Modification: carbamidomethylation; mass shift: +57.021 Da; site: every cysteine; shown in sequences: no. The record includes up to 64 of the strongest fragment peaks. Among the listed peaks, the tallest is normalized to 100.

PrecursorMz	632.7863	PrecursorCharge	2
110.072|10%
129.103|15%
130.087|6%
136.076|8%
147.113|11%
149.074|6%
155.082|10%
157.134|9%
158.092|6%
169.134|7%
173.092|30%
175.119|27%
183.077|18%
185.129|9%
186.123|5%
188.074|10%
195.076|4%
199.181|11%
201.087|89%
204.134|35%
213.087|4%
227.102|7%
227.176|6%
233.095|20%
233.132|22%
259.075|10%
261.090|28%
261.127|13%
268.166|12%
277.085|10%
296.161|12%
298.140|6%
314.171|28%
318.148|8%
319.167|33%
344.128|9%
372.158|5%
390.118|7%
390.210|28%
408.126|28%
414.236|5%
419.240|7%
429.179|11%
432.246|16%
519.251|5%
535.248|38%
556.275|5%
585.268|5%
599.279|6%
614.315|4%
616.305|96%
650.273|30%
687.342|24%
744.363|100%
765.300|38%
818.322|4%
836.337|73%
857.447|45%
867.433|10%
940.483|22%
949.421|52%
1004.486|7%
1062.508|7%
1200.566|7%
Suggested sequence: MEM(+15.99)LGAPEAGSR
Conf.: very likely
Other possibilities: n/a
Formula: C50H85N15O19S2; Intensity explained: 39%; Bond coverage: 8 of 11; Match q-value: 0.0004; Observed mass: 1263.558 Da; Stretches of unproven order: M1-E2, A9-S11
Peak annotations:
- 175.119: y1
- 390.210: y4
- 519.251: y5
- 616.305: y6
- 687.342: y7
- 744.363: y8
- 857.447: y9
- 1004.486: y10
- 261.090: b2
- 408.126: b3
- 158.092: y1-NH3
- 599.279: y6-NH3
- 940.483: y10-CH4SO
- 344.128: b3-CH4SO
- 390.118: b3-H2O
- 585.268: b6-CH4SO
- 233.095: a2
- 298.140: internal APE
- 318.148: internal M(+15.99)LG

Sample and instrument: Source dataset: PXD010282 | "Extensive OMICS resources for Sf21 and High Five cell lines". Species in the dataset: Spodoptera frugiperda and Trichoplusia ni. Protease: trypsin. Fragments with a clear isotope pattern were recalculated as singly charged ions.